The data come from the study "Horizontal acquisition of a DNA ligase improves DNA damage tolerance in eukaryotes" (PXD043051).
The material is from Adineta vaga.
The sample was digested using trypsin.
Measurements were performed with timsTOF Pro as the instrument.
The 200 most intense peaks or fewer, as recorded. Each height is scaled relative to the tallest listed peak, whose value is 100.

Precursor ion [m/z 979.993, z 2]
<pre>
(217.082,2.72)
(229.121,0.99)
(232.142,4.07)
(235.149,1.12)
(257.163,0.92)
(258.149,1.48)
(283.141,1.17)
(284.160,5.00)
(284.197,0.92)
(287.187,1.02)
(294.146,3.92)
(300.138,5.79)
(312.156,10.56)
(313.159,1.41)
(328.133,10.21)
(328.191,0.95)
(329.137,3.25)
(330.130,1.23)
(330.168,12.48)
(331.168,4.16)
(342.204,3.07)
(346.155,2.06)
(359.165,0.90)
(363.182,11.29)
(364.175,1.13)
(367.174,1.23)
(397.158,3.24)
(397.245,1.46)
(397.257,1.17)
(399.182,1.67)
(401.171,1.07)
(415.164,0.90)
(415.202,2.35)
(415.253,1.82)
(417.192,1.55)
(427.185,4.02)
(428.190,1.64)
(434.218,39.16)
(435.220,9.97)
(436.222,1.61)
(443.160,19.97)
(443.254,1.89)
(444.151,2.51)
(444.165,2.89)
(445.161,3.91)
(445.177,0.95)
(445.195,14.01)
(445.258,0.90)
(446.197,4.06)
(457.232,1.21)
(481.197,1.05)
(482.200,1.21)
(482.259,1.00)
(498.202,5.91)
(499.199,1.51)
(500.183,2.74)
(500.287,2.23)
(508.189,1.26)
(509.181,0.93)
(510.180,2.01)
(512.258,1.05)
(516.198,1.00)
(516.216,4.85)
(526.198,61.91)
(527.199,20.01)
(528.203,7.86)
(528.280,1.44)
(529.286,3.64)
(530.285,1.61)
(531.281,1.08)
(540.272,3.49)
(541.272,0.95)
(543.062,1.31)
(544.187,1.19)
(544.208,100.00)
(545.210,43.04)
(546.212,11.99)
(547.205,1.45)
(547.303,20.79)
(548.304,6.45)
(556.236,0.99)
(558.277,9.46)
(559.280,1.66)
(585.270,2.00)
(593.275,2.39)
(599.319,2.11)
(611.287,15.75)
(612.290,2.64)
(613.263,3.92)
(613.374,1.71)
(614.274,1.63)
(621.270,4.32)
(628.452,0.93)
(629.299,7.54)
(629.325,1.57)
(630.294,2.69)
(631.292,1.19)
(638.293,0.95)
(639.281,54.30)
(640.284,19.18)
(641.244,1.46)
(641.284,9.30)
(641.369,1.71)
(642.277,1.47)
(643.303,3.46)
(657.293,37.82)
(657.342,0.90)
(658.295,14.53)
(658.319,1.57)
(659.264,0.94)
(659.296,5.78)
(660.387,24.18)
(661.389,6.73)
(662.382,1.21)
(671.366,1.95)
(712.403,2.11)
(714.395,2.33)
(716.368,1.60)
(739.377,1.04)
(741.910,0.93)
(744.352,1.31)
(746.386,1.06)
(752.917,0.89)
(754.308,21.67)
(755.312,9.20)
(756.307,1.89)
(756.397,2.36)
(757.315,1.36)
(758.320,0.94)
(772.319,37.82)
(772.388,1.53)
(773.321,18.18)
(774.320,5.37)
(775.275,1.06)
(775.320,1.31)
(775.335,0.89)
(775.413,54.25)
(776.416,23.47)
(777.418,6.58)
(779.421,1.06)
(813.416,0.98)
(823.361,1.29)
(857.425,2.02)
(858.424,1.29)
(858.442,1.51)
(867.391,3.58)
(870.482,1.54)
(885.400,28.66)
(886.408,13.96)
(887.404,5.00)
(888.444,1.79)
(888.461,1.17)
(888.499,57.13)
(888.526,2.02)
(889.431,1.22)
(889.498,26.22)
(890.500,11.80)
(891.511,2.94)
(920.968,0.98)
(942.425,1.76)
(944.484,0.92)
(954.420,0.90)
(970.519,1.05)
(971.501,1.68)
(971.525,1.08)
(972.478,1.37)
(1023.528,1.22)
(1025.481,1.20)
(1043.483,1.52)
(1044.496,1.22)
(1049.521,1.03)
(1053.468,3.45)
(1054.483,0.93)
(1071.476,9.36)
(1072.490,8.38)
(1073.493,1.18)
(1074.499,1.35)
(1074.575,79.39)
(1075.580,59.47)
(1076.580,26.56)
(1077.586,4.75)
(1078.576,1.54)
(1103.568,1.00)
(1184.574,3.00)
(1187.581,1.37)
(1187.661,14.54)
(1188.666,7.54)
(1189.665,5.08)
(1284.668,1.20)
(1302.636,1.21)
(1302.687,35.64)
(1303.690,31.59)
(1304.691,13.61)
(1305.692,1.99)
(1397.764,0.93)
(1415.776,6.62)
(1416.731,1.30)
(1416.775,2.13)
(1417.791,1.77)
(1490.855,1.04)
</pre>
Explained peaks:
232.142,y2
363.182,y3
434.218,y4
547.303,y5
660.387,y6
775.413,y7
888.499,y8
1074.575,y9
1187.661,y10
1302.687,y11
1415.776,y12
328.133,b3
443.160,b4
544.208,b5
657.293,b6
772.319,b7
885.400,b8
1071.476,b9
1184.574,b10
346.155,y3-NH3
417.192,y4-NH3
870.482,y8-H2O
1284.668,y11-H2O
1397.764,y12-H2O
526.198,b5-H2O
639.281,b6-H2O
754.308,b7-H2O
867.391,b8-H2O
1053.468,b9-H2O
300.138,a3
415.164,a4
516.216,a5
629.299,a6
1043.483,a9
217.082,int DT
312.156,int LDT-H2O
330.168,int LDT
342.204,int IDI
415.202,int DIW
445.195,int DTID
528.280,int IDIW
313.159,int LDT-H2O 13C
329.137,b3 13C
331.168,int LDT 13C
435.220,y4 13C
436.222,y4 13C2
444.165,b4 13C
446.197,int DTID 13C
527.199,b5-H2O 13C
528.203,b5-H2O 13C2
545.210,b5 13C
546.212,b5 13C2
548.304,y5 13C
640.284,b6-H2O 13C
641.284,b6-H2O 13C2
658.295,b6 13C
659.296,b6 13C2
661.389,y6 13C
755.312,b7-H2O 13C
773.321,b7 13C
774.320,b7 13C2
775.320,b7 13C3
776.416,y7 13C
777.418,y7 13C2
886.408,b8 13C
887.404,b8 13C2
889.498,y8 13C
890.500,y8 13C2
891.511,y8 13C3
1075.580,y9 13C
1076.580,y9 13C2
1077.586,y9 13C3
1188.666,y10 13C
1189.665,y10 13C2
1303.690,y11 13C
1304.691,y11 13C2
1305.692,y11 13C3
1416.775,y12 13C
1417.791,y12 13C2
ID: C[Pyro-carbamidomethyl]ALDTIDIWIDLIAMGR (prob. 70%); alternatively something else (prob. 30%)
Precursor neutral mass: 1957.971 Da